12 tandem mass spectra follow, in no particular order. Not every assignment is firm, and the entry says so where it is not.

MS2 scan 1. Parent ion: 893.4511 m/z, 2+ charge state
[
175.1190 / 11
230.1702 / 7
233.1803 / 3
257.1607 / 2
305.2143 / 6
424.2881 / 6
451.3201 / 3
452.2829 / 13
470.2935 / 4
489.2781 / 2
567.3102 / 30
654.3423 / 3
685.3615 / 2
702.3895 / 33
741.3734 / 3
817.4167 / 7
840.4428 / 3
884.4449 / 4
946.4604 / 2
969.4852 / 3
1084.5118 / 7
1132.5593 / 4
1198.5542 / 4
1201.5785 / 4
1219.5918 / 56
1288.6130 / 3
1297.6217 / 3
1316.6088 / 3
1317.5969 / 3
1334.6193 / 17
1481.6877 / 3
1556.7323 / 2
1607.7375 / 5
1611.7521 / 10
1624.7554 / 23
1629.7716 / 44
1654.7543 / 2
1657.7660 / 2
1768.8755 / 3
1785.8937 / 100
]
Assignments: 175.1190 y1 +R; 489.2781 y4 +SQV; 702.3895 y6 +NV; 817.4167 y7 +D; 946.4604 y8 +E; 1132.5593 y10 +SV; 1219.5918 y11 +S; 1334.6193 y12 +N[Deamidated]; 452.2829 b1 +[TMTpro]-F; 567.3102 b2 +N[Deamidated]; 654.3423 b3 +S; 741.3734 b4 +S; 840.4428 b5 +V; 969.4852 b6 +E; 1084.5118 b7 +D; 1198.5542 b8 +N; 1297.6217 b9 +V; 257.1607 y2-NH3; 685.3615 y6-NH3; 1201.5785 y11-H2O; 1316.6088 y12-H2O; 1317.5969 y12-NH3; 424.2881 a1; 884.4449 prec-H2O(2+); 1785.8937 prec; 305.2143 tag ion
Plausible peptides:
  [TMTpro]-FN[Deamidated]SSVEDNVSQVR (prob. 0.99)

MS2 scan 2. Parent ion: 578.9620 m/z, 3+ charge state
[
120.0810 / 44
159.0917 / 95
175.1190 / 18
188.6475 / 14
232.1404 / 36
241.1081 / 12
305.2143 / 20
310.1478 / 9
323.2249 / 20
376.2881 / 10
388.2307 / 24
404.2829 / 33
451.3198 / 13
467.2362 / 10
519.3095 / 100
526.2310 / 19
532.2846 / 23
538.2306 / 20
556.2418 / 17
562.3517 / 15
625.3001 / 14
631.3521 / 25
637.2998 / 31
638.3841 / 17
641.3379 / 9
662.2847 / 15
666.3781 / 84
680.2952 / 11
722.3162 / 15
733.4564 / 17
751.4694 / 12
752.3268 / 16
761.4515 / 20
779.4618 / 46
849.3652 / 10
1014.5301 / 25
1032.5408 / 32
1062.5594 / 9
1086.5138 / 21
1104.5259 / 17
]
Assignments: 175.1190 y1 +R; 232.1404 y2 +G; 388.2307 y4 +GV; 532.2846 y6 +GS; 631.3521 y7 +V; 404.2829 b1 +[TMTpro]-V; 519.3095 b2 +D; 666.3781 b3 +F; 779.4618 b4 +L; 1104.5259 b6 +WD[Cation:Al]; 752.3268 y8-H2O; 761.4515 b4-H2O; 1086.5138 b6-H2O; 376.2881 a1; 638.3841 a3; 751.4694 a4; 120.0810 F immonium; 159.0917 W immonium; 305.2143 tag ion
Plausible peptides:
  [TMTpro]-VDFLWDVGSGVGR plus an aluminium ion in place of three protons (+23.958 Da), site not determined (prob. 0.90)

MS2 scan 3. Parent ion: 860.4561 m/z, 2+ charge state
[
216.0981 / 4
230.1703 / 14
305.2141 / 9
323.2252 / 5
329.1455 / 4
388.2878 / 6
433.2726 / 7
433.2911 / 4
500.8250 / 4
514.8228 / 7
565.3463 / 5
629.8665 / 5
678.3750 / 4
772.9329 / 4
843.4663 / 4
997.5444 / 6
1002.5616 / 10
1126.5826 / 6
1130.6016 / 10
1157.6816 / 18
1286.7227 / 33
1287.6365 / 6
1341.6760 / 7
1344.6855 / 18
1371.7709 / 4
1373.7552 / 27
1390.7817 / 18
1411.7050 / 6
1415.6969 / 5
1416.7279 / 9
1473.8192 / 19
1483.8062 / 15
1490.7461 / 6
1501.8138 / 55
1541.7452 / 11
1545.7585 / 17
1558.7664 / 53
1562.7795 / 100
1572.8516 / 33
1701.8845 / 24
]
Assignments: 1287.6365 y8; 433.2726 b1 +[TMTpro]-Q; 1157.6816 b4 +K[TMTpro]YE; 1286.7227 b5 +E; 1373.7552 b6 +S; 1501.8138 b7 +Q; 1572.8516 b8 +A; 329.1455 y3-H2O; 678.3750 b6-H2O(2+); 1483.8062 b7-H2O; 1473.8192 a7; 305.2141 tag ion
Plausible peptides:
  [TMTpro]-QK[TMTpro]YEESQAE (prob. 0.99)

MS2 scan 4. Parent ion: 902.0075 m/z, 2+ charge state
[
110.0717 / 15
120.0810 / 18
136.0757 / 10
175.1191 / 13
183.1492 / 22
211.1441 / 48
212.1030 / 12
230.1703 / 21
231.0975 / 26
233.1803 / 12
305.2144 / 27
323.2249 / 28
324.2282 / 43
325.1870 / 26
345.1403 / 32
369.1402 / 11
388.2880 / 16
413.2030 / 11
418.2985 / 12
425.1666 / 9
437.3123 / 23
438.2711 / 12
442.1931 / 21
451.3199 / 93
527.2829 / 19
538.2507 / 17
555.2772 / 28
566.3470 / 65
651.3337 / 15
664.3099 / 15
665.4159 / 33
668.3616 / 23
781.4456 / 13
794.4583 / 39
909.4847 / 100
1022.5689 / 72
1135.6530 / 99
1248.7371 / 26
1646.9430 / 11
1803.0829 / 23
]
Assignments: 451.3199 y1 +K[TMTpro]; 566.3470 y2 +D; 665.4159 y3 +V; 794.4583 y4 +E; 909.4847 y5 +D; 1022.5689 y6 +I; 1135.6530 y7 +L; 1248.7371 y8 +I; 231.0975 b2 +TE; 345.1403 b3 +N; 442.1931 b4 +P; 555.2772 b5 +L; 668.3616 b6 +I; 781.4456 b7 +L; 425.1666 b4-NH3; 538.2507 b5-NH3; 651.3337 b6-NH3; 527.2829 a5; 183.1492 internal-PL-CO; 211.1441 internal-PL; 212.1030 internal-NP; 324.2282 internal-PLI; 325.1870 internal-NPL; 437.3123 internal-PLIL; 438.2711 internal-NPLI; 305.2144 tag ion
Plausible peptides:
  TENPLILIDEVDK[TMTpro] (prob. 0.99)

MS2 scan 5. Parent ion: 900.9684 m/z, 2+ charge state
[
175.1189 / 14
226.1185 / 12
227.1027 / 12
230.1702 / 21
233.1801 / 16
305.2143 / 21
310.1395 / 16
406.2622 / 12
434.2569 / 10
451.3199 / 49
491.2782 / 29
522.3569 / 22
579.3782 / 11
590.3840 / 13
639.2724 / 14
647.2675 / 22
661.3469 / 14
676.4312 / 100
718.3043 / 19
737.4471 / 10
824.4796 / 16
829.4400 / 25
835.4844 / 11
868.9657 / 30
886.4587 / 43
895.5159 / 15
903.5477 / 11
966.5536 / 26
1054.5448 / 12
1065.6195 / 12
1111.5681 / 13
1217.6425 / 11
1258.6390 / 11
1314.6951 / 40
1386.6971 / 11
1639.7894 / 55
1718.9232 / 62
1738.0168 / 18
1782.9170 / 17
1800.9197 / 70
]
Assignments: 175.1189 y1 +R; 406.2622 b1 +[TMTpro]-T; 590.3840 b3 +AL; 305.2143 tag ion
Plausible peptides:
  [TMTpro]-TALLTSSGEEVAM[Dioxidation]R (prob. 0.35)

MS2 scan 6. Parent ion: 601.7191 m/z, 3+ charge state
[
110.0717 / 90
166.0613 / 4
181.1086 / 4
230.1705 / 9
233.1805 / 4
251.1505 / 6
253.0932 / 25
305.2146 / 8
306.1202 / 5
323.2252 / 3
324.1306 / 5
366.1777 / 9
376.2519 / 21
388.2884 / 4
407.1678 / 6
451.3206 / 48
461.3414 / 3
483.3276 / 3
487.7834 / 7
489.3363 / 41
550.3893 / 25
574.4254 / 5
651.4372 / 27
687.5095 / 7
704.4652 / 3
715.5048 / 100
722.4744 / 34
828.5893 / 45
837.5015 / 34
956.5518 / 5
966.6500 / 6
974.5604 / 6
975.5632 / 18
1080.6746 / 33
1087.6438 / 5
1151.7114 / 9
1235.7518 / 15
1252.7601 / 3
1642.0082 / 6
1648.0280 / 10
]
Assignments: 451.3206 y1 +K[TMTpro]; 550.3893 y2 +V; 651.4372 y3 +T; 722.4744 y4 +A; 837.5015 y5 +D; 974.5604 y6 +H; 487.7834 y6(2+); 1087.6438 y7 +I; 376.2519 b1 +[TMTpro]-A; 489.3363 b2 +I; 715.5048 b4 +LI; 828.5893 b5 +I; 483.3276 b6(2+) +H; 1080.6746 b7 +D; 1151.7114 b8 +A; 1252.7601 b9 +T; 704.4652 y4-H2O; 956.5518 y6-H2O; 461.3414 a2; 574.4254 a3; 687.5095 a4; 251.1505 internal-IH; 253.0932 internal-HD; 324.1306 internal-HDA; 366.1777 internal-IHD; 110.0717 H immonium; 305.2146 tag ion; 975.5632 y6+i
Plausible peptides:
  [TMTpro]-AILIIHDATVK[TMTpro] picked at isotope +1 (prob. 0.99)

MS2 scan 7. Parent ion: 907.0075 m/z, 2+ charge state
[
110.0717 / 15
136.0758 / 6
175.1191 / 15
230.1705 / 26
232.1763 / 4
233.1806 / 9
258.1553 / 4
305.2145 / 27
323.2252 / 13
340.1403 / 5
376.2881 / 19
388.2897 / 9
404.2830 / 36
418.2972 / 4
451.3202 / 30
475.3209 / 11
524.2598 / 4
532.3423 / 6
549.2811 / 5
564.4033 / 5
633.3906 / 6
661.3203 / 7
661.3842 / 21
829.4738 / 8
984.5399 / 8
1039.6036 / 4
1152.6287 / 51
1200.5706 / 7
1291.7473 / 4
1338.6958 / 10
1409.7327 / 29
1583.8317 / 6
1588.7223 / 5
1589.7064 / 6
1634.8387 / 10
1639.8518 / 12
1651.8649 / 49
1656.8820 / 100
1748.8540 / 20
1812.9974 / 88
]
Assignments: 175.1191 y1 +R; 524.2598 y3 +W[Oxidation]F; 661.3203 y4 +H; 984.5399 y7 +PII; 1152.6287 y9 +PA; 1338.6958 y11 +GE; 1409.7327 y12 +A; 404.2830 b1 +[TMTpro]-V; 475.3209 b2 +A; 532.3423 b3 +G; 661.3842 b4 +E; 829.4738 b6 +PA; 1039.6036 b8 +PI; 376.2881 a1; 633.3906 a4; 1812.9974 prec; 110.0717 H immonium; 305.2145 tag ion
Plausible peptides:
  [TMTpro]-VAGEPAPIIHW[Oxidation]FR (prob. 0.70)

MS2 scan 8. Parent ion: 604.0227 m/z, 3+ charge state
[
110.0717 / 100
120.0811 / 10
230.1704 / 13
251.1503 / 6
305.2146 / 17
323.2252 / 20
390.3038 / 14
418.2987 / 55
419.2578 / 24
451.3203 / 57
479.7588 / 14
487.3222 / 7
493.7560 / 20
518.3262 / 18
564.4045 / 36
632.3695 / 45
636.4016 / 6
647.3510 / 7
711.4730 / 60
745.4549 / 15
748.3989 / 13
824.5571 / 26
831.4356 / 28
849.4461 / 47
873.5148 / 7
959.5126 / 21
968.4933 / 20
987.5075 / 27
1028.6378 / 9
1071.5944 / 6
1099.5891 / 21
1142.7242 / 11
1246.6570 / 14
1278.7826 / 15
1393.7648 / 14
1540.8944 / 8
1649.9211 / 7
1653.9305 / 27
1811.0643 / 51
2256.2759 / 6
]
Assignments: 451.3203 y1 +K[TMTpro]; 564.4045 y2 +I; 711.4730 y3 +F; 824.5571 y4 +L; 418.2987 b1 +[TMTpro]-I; 487.3222 b2 +S[Dehydrated]; 647.3510 b3 +C[Carbamidomethyl]; 748.3989 b4 +T; 849.4461 b5 +T; 493.7560 b6(2+) +H; 1099.5891 b7 +L; 1246.6570 b8 +F; 831.4356 b5-H2O; 968.4933 b6-H2O; 390.3038 a1; 1071.5944 a7; 251.1503 internal-HL; 110.0717 H immonium; 120.0811 F immonium; 305.2146 tag ion
Plausible peptides:
  [TMTpro]-IS[Dehydrated]C[Carbamidomethyl]TTHLFIK[TMTpro] (prob. 0.75)
  [TMTpro]-ISC[Carbamidomethyl]T[Dehydrated]THLFIK[TMTpro] (prob. 0.10)
Positional isomers that this scan does not fully resolve.

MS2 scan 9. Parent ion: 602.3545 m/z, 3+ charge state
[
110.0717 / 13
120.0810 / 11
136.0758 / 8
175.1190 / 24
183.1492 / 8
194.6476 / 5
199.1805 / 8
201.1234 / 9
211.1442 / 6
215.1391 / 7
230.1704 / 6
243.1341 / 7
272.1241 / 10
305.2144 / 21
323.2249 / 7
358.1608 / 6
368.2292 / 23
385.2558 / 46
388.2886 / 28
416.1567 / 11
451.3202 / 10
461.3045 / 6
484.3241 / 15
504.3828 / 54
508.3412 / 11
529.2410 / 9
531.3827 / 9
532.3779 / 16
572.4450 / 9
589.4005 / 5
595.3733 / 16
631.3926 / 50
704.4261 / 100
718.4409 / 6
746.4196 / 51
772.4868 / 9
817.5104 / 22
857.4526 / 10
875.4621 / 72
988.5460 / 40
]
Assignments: 175.1190 y1 +R; 385.2558 y3 +PI; 484.3241 y4 +V; 631.3926 y5 +F; 746.4196 y6 +D; 875.4621 y7 +E; 988.5460 y8 +L; 532.3779 b2 +K[TMTpro]V; 589.4005 b3 +G; 704.4261 b4 +D; 817.5104 b5 +I; 368.2292 y3-NH3; 857.4526 y7-H2O; 504.3828 a2; 183.1492 internal-PI-CO; 211.1442 internal-PI; 215.1391 internal-LE-CO; 243.1341 internal-LE; 272.1241 internal-VGD; 358.1608 internal-LED; 120.0810 F immonium; 305.2144 tag ion
Plausible peptides:
  K[TMTpro]VGDILEDFVPIR (prob. 0.98)

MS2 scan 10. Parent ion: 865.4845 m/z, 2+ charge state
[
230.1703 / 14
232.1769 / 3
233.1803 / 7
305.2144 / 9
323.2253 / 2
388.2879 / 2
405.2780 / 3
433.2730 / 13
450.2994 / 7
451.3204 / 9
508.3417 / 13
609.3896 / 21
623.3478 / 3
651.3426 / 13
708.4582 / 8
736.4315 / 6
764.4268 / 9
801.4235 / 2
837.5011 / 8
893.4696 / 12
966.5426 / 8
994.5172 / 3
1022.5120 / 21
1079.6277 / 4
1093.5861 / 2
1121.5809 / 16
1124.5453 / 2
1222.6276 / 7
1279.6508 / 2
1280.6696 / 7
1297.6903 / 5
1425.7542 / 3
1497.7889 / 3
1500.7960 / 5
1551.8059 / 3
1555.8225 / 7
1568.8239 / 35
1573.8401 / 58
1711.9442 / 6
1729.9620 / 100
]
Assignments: 451.3204 y1 +K[TMTpro]; 508.3417 y2 +G; 609.3896 y3 +T; 708.4582 y4 +V; 837.5011 y5 +E; 966.5426 y6 +E; 1079.6277 y7 +I; 1297.6903 y8 +W[Dioxidation]; 433.2730 b1 +[TMTpro]-Q; 651.3426 b2 +W[Dioxidation]; 764.4268 b3 +I; 893.4696 b4 +E; 1022.5120 b5 +E; 1121.5809 b6 +V; 1222.6276 b7 +T; 1279.6508 b8 +G; 1280.6696 y8-NH3; 405.2780 a1; 623.3478 a2; 736.4315 a3; 994.5172 a5; 1093.5861 a6; 1729.9620 prec; 305.2144 tag ion
Plausible peptides:
  [TMTpro]-QW[Dioxidation]IEEVTGK[TMTpro] (prob. 0.90)

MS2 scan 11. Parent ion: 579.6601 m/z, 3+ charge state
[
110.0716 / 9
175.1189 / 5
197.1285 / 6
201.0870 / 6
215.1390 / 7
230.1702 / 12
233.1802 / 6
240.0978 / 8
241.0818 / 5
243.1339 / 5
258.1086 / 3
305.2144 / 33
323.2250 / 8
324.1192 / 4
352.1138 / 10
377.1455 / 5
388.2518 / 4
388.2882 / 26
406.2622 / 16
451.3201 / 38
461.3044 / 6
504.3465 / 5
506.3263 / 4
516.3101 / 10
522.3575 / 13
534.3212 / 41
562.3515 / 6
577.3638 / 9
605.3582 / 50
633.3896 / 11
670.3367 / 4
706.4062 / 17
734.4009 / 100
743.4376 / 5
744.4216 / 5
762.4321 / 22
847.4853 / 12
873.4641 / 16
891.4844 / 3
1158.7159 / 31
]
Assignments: 451.3201 y1 +K[TMTpro]; 522.3575 y2 +A; 633.3896 y3 +E[Dehydrated]; 406.2622 b1 +[TMTpro]-T; 534.3212 b2 +Q; 605.3582 b3 +A; 734.4009 b4 +E; 847.4853 b5 +I; 504.3465 y2-H2O; 743.4376 y4-H2O; 744.4216 y4-NH3; 873.4641 y5-NH3; 516.3101 b2-H2O; 506.3263 a2; 577.3638 a3; 706.4062 a4; 201.0870 internal-AE; 215.1390 internal-EI-CO; 240.0978 internal-QE[Dehydrated]; 243.1339 internal-EI; 258.1086 internal-EQ; 305.2144 tag ion
Plausible peptides:
  [TMTpro]-TQAEIEQE[Dehydrated]AK[TMTpro] (prob. 0.80)
  [TMTpro]-TQAEIE[Dehydrated]QEAK[TMTpro] (prob. 0.05)
Positional isomers that this scan does not fully resolve.

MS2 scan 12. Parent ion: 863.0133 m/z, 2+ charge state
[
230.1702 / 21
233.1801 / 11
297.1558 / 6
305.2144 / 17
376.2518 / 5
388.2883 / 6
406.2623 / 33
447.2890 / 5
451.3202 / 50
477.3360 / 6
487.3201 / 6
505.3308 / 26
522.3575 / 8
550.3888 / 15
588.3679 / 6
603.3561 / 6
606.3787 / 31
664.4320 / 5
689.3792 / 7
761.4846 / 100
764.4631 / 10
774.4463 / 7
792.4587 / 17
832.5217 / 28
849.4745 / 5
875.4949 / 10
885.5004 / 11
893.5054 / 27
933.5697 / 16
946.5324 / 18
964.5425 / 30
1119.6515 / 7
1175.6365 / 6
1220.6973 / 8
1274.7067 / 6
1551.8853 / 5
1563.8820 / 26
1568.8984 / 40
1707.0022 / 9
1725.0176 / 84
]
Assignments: 451.3202 y1 +K[TMTpro]; 550.3888 y2 +V; 664.4320 y3 +N; 761.4846 y4 +P; 832.5217 y5 +A; 933.5697 y6 +T; 1119.6515 y7 +W; 1220.6973 y8 +T; 406.2623 b1 +[TMTpro]-T; 505.3308 b2 +V; 606.3787 b3 +T; 792.4587 b4 +W; 893.5054 b5 +T; 964.5425 b6 +A; 1175.6365 b8 +PN; 1274.7067 b9 +V; 487.3201 b2-H2O; 588.3679 b3-H2O; 774.4463 b4-H2O; 875.4949 b5-H2O; 946.5324 b6-H2O; 477.3360 a2; 764.4631 a4; 1725.0176 prec; 305.2144 tag ion
Plausible peptides:
  [TMTpro]-TVTWTAPNVK[TMTpro] (prob. 0.99)

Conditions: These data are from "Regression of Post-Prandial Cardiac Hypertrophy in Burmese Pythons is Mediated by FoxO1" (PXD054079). The sample originates from Python bivittatus. Cleaved with trypsin. The instrument was Q Exactive HF-X. Note that fragments of known charge are reported as if singly charged.